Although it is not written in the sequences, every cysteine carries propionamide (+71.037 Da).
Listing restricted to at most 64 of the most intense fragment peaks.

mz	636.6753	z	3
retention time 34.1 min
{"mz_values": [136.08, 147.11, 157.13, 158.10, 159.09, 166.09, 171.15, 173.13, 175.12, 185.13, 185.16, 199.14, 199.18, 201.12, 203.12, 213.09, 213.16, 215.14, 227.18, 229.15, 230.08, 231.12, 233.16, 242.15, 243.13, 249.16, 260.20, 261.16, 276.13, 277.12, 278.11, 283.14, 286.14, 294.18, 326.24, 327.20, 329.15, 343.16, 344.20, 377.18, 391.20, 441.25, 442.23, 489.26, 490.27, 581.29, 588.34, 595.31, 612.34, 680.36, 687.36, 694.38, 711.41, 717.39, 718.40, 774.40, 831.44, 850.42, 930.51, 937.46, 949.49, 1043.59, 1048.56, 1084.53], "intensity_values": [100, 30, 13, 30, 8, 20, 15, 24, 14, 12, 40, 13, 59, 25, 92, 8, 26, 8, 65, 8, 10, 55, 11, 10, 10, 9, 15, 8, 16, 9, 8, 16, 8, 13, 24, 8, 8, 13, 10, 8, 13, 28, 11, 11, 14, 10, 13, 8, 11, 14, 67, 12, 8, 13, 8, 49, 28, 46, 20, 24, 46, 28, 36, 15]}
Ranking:
1. VLNDIGVIFYGEVNDIK: 99%
Modifications: none
Chemical formula: C88H138N20O27
Backbone bonds with an ion: 11 of 16
From protein: Coagulation factor XIII A chain (F13A1, P00488)
Organism: Homo sapiens
Termini: one end was not made by the enzyme
Identified fragments: [(136.08, "Imm-Y"), (147.11, "y1"), (185.16, "a2"), (213.16, "b2"), (260.20, "y2"), (286.14, "int. DIG"), (327.20, "b3"), (329.15, "int. VND"), (343.16, "int. LND"), (442.23, "b4"), (588.34, "y5"), (595.31, "b6-17"), (612.34, "b6"), (694.38, "b7-17"), (711.41, "b7"), (774.40, "y7"), (937.46, "y8"), (1084.53, "y9")]

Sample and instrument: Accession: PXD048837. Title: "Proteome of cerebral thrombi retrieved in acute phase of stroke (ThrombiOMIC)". This one is from Homo sapiens. Conditions of this sample: material: cerebral thrombus; clinical group: acute ischemic stroke with large vessel occlusion; treatment: mechanical thrombectomy; extract: gel portion 130-40 kDa, in-gel tryptic digest. The sample was digested using trypsin. Instrument = Q Exactive; fragmentation = HCD.